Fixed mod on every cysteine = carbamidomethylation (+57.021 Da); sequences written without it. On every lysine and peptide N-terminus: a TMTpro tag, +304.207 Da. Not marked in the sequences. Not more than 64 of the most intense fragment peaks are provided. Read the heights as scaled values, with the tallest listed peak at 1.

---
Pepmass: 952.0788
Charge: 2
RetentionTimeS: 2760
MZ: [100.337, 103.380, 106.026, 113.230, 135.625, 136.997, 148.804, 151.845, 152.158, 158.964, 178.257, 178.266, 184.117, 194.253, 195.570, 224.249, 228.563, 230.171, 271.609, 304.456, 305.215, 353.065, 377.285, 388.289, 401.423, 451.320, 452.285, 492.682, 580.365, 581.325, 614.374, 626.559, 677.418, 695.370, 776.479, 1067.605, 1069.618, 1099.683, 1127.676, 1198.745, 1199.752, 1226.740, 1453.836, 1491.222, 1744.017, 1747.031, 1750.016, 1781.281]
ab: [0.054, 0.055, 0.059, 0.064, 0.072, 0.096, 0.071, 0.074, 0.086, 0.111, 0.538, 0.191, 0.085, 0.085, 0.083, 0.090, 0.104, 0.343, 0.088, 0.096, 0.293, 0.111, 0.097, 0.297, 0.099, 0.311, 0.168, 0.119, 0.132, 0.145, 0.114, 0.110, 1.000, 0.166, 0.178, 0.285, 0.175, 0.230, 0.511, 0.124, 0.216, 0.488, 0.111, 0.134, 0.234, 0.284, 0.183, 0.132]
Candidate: FENKVPEK (prob. 99%)
Modifications: only the fixed ones
Chemical formula: C69[13C]21H146N14[15N]6O23
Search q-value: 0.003
Source protein: Cytochrome c oxidase subunit 7A2, mitochondrial (Cox7a2, P48771)
Organism: Mus musculus
Observed mass: 1902.143 Da
Peptide ends: one end was not made by the enzyme
Order not shown by the fragments: none
Labelled peaks:
y(3): 677.418
b(4): 1127.676
b(5): 1226.740
y(1): 451.320
whole tag: 305.215
a(4): 1099.683
y(4): 776.479
b(1): 452.285
b(3): 695.370
b(2): 581.325
y(2): 580.365
a(5): 1198.745

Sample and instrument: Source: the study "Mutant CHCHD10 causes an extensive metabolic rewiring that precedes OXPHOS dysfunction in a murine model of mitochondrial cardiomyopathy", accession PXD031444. This one is from Mus musculus. Sample conditions: material: heart. The digesting enzyme was trypsin. The measurements used Orbitrap Fusion Lumos as the mass spectrometer and HCD for fragmentation.